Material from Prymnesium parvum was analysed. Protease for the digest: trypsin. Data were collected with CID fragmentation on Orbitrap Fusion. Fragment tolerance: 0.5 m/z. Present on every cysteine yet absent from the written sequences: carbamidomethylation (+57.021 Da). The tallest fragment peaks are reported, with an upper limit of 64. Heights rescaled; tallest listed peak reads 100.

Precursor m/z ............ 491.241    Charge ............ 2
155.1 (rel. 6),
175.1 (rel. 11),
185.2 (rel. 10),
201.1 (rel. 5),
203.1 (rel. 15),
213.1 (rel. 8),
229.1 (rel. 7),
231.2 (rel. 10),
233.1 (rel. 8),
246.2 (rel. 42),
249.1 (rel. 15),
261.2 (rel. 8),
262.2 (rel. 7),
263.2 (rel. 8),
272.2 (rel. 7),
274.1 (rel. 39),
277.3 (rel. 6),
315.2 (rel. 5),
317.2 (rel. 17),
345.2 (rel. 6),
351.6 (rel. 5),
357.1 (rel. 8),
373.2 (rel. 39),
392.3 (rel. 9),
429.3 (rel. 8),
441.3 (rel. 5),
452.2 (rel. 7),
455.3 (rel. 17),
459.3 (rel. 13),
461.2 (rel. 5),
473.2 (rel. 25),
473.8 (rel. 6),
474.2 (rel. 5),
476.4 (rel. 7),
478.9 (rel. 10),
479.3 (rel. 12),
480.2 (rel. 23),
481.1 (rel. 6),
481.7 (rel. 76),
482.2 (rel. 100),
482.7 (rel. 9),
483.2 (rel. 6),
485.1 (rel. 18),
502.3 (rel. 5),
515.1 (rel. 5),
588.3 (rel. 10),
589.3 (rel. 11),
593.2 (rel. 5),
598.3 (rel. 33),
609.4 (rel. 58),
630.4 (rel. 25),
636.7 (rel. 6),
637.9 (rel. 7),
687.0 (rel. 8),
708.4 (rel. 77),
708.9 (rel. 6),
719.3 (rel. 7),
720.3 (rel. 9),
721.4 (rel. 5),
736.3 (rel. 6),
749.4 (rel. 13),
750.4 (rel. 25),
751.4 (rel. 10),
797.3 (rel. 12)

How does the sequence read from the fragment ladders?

The neutral mass is 980.467 Da for the 2+ precursor at m/z 491.241.

y ions in order from the C-terminus, measured from water plus a proton (19.018):
y1 175.1: +156.1 = R
y3 317.2: +142.1 = tentatively A + A
y4 480.2: +163.0 = Y
y5 609.4: +129.2 = E
y6 708.4: +99.0 = V
Between the last y ion and the whole peptide (MH+): 273.1 = a gap that fits C(+57.02) + L/I, or S + W (order open)

In the b series, reading runs from the N-terminus and begins at a proton (1.007):
b2 274.1: +273.1 = a gap that fits C(+57.02) + L/I, or S + W (order open)
b3 373.2: +99.1 = V
b4 502.3: +129.1 = E
b6 736.3: +234.0 = a gap that fits A + Y, or F + S, or H + P, or M(+15.99) + S (order open)
The whole peptide (MH+ - H2O) lies 227.2 above the last b ion, matching a gap that fits A + R, or K/Q + V, or L/I + N (order open)

The complement of y 317.2 lies 71.0 from b 736.3: A
The complement of y 175.1 lies 71.1 from b 736.3: A

Sequence with mass gaps: <273.1>VEYAAR.

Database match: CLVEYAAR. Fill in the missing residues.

The gap of 273.1 is C(+57.02)L, calculated 273.115.
Calculated mass 980.475 Da; observed 980.467 Da.

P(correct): 99%
Fragment annotation: y1 at 175.1 | y2-NH3 at 229.1 | y2 or a2 at 246.2 | b2 at 274.1 | y3 at 317.2 | a3 at 345.2 | b3 at 373.2 | y4 at 480.2 | y4 iso1 at 481.1 | precursor-H2O(2+) at 482.2 | b4 at 502.3 | y5 at 609.4 | y6 at 708.4 | b6 at 736.3